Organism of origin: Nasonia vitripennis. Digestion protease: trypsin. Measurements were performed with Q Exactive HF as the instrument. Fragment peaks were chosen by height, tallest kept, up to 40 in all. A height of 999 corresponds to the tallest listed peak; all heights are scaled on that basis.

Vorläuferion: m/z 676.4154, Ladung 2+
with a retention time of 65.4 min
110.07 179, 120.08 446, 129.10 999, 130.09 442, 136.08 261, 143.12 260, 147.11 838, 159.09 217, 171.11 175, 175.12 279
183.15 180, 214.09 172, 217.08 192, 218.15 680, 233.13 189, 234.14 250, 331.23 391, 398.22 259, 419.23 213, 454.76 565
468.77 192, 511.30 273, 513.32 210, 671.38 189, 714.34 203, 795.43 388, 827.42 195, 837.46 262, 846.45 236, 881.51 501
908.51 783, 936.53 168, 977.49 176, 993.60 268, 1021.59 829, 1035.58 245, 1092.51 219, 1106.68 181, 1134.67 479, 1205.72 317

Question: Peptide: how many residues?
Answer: 11 amino acid residues.

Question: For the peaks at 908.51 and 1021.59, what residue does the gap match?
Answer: The spacing of 113.08 matches leucine or isoleucine (L/I), whose residue mass is 113.08.

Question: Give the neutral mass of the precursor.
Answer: The value is 1350.816 Da, the product of (m/z − 1.00728) and 2.

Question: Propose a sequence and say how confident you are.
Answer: NWRPQILILAK
Estimated confidence: 99%

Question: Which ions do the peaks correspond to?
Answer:
129.10,y1-H2O
130.09,y1-NH3
147.11,y1
159.09,imm. W
218.15,y2
331.23,y3
398.22,b6^2
454.76,b7^2
511.30,b8^2
795.43,b6
908.51,b7
993.60,a8
1021.59,b8
1106.68,a9
1134.67,b9
1205.72,b10
Probably co-isolated: VRAGEPINVVIPITGAPTPK, 3+, precursor 677.07. Ions: y7 671.38, b8 837.46, y9 881.51, b9 936.53